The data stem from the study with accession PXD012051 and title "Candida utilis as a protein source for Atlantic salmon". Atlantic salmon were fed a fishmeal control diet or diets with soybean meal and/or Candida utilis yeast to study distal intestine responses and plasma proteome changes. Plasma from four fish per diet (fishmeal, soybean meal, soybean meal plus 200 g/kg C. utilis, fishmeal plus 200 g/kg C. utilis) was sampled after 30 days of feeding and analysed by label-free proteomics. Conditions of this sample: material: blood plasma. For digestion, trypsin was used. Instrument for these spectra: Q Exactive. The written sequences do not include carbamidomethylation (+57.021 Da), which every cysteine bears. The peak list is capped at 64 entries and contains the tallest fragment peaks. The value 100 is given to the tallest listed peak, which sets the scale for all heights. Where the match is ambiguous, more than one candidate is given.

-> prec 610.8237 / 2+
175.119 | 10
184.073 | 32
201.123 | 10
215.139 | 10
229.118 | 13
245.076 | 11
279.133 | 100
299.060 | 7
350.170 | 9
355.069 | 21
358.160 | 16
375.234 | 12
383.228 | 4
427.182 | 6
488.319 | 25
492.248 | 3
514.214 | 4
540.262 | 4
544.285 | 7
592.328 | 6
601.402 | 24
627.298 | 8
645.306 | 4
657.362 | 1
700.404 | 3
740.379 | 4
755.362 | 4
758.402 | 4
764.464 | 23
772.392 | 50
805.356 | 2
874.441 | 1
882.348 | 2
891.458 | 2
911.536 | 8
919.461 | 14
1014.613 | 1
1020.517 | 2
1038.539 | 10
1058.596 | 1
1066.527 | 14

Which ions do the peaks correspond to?
y2 279.133; y3 350.170; b2 229.118; b3 358.160; b6 645.306; b5-H2O 540.262; b6-H2O 627.298; b7-H2O 740.379; a2 201.123

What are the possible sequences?
* IDELSSLIAPY - confident

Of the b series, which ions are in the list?
b2, b3 and b6.

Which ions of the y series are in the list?
y2 and y3.

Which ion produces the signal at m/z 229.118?
The peak at m/z 229.118 belongs to b2, i.e. the first 2 residues (ID), charge 1+.

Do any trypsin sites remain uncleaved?
Count: 0.